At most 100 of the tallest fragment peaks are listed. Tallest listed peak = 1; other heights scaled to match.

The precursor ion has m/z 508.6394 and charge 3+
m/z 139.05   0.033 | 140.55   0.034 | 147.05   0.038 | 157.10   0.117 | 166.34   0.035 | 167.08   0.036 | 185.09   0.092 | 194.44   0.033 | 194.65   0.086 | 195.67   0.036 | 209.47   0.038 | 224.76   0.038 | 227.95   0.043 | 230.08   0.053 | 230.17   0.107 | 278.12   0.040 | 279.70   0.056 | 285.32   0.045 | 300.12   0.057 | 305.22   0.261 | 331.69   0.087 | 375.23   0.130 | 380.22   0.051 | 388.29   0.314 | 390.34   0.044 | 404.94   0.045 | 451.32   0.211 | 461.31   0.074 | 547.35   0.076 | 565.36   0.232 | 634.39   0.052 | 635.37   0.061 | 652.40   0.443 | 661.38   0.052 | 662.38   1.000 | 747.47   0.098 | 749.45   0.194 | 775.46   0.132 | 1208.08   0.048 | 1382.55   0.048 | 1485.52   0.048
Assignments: 451.32 [y1], 565.36 [y2], 652.40 [y3], 749.45 [y4], 375.23 [y4++], 547.35 [b3], 662.38 [b4], 331.69 [b4++], 775.46 [b5], 634.39 [y3-H2O], 635.37 [y3-NH3], 747.47 [a5], 157.10 [internal-PS-CO], 167.08 [internal-PS-H2O], 185.09 [internal-PS], 230.08 [internal-GGD], 305.22 [intact tag]
Sequence: K[TMTpro]GGDLPSNK[TMTpro] (confidence 0.90) / [TMTpro]-KGGDLPSNK[TMTpro] (confidence 0.05)
These differ only in where the modification sits.
Mods: a TMTpro tag on K1 and a TMTpro tag on K9
Calculated mass: 1522.8964 Da
Mass error: -0.0 ppm
Intensity explained: 69%
Bonds covered: 6 of 8
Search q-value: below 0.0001
Organism: Mus musculus
Order not fixed by the main ion series: K1-G3

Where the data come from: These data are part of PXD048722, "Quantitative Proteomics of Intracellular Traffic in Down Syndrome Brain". The sample is from Mus musculus. Sample details: strain: Ts65Dn x B6C3F1 offspring; material: cerebral cortex synaptic fraction; extract: Triton-insoluble synaptic fraction. The protein sample was treated with trypsin for digestion. The experiment used Orbitrap Fusion as its mass spectrometer.